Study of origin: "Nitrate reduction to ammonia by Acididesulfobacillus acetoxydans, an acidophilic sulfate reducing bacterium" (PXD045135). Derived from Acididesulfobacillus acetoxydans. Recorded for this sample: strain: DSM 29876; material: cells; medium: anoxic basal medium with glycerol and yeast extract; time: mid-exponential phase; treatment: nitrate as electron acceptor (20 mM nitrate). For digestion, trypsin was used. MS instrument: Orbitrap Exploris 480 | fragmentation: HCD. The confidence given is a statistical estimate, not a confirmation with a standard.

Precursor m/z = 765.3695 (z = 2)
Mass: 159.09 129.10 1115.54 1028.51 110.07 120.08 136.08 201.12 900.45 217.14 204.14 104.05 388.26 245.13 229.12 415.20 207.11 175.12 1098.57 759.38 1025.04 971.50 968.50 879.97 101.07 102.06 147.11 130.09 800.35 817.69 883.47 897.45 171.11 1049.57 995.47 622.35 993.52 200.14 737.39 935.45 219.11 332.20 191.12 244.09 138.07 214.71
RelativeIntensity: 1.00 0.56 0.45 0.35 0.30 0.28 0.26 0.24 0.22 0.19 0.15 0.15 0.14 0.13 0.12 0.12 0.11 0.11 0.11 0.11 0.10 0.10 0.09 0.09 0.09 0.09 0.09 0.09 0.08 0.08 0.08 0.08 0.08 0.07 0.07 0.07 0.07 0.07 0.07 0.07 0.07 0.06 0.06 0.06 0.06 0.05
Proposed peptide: DLWSGAYDYAAIGK
Reliability: 99%
Chemical formula: C71H100N16O22; Calculated monoisotopic mass: 1528.7198 Da; Mass error: +3.0 ppm; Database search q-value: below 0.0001; From protein: Glycoside hydrolase superfamily (DEACI_0510, A0A8S0XAI4); Residues: 215-228; Protein's organism: Acididesulfobacillus acetoxydans
Matched peaks:
ion	m/z
immonium W	159.09
y1-18	129.10
y11	1115.54
y10	1028.51
immonium Y	136.08
a2	201.12
y8	900.45
y2	204.14
y4	388.26
b2	229.12
b3	415.20
y9	971.50
y1	147.11
y1-17	130.09
int(IG)	171.11
y6	622.35
y7	737.39